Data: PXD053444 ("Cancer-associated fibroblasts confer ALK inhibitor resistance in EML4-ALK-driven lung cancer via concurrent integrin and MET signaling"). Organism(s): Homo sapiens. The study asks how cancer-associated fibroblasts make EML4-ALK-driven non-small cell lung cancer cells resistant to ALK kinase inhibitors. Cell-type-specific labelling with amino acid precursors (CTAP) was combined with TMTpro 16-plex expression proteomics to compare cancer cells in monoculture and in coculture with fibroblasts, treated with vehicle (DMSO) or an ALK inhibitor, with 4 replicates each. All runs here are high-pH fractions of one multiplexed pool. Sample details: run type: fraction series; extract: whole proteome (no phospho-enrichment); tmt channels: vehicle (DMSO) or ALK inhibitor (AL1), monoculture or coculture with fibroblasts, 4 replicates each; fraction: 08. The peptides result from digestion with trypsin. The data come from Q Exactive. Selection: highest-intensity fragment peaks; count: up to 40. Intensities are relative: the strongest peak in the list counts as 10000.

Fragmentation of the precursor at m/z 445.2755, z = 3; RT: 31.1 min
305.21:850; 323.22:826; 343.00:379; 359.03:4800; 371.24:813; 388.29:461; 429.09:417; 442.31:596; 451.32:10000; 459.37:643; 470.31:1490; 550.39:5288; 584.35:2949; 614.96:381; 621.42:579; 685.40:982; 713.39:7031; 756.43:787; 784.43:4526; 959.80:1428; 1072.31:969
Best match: RLTVNEAVK(+304.21) - 99%
Modified residues: a TMTpro tag on K9
Theoretical neutral mass: 1332.8050 Da
Matched intensity: 78%
Protein: Plectin (PLEC, Q15149)
Position in protein: 2884-2892
Protein's organism: Homo sapiens
Order not shown by the fragments: R1-T3
Matched peaks:
| m/z | ion |
|---|---|
| 305.21 | tag ion |
| 371.24 | b3 |
| 442.31 | a4 |
| 451.32 | y1 |
| 470.31 | b4 |
| 550.39 | y2 |
| 584.35 | b5 |
| 621.42 | y3 |
| 685.40 | a6 |
| 713.39 | b6 |
| 756.43 | a7 |
| 784.43 | b7 |